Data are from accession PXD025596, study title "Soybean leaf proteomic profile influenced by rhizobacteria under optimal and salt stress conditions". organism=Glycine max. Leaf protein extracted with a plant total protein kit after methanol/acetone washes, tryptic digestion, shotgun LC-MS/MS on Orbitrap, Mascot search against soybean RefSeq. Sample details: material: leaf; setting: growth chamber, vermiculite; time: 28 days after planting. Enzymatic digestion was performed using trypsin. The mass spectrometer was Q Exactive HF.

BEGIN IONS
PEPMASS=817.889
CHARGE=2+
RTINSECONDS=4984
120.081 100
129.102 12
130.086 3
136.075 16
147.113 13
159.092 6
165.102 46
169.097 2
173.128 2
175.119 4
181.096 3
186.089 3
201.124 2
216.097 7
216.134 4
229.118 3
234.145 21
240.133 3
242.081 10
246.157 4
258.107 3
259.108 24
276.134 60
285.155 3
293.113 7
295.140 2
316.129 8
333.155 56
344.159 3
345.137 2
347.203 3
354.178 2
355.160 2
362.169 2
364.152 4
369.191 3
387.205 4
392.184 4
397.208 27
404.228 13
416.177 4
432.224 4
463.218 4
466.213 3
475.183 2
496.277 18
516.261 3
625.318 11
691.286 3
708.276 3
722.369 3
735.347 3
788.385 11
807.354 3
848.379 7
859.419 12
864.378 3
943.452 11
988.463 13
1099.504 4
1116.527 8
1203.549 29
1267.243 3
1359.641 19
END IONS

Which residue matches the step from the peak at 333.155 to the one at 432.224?
Gap of 99.069 observed, consistent with residue mass 99.068 for valine (V).

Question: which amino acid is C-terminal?
It is lysine (K).

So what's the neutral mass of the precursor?
Evaluating 2 × (m/z − 1.00728) gives 1633.763 Da.

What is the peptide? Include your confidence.
FQGVSQEAYEVYSK
Match probability: 99%

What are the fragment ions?
imm F (120.08); y1-H2O (129.10); y1-NH3 (130.09); imm Y (136.08); y1 (147.11); internal QG (186.09); internal EV-CO (201.12); internal SQ (216.10); y2-H2O (216.13); internal EV (229.12); y2 (234.15); internal QE (258.11); b2-NH3 (259.11); b2 (276.13); internal QGV (285.16); internal YE (293.11); b3-NH3 (316.13); b3 (333.16); internal SQE (345.14); internal EAY (364.15); internal YEV (392.18); y3 (397.21); a4 (404.23); internal SQEA (416.18); b4 (432.22); internal AYEV (463.22); y4 (496.28); y5 (625.32); y13-H2O^2 (735.35); y6 (788.39); y7 (859.42); y8 (988.46); y9 (1116.53); y10 (1203.55); y12 (1359.64)

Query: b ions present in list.
b2, b3 and b4.

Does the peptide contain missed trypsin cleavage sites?
It has none.

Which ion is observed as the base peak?
The ion imm F accounts for m/z 120.081: the immonium ion of phenylalanine.